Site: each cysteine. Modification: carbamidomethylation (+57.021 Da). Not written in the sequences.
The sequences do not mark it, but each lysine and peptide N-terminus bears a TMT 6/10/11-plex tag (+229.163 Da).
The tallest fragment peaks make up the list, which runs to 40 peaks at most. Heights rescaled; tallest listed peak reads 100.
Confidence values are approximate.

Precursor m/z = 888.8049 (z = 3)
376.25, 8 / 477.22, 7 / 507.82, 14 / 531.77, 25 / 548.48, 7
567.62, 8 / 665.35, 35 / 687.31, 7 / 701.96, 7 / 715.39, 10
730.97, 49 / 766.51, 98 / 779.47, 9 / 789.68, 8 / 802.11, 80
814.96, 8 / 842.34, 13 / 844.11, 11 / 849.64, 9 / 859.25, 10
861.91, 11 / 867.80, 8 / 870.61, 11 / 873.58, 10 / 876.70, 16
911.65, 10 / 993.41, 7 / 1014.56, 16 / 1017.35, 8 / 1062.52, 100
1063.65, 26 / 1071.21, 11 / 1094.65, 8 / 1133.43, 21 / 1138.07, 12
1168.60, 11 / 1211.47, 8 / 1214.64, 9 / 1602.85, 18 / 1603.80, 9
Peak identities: none made
Matches: unidentified
Precursor neutral mass: 2663.393 Da

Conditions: organism=Saccharomyces cerevisiae. The fragment scans are low resolution (about ±0.5 m/z).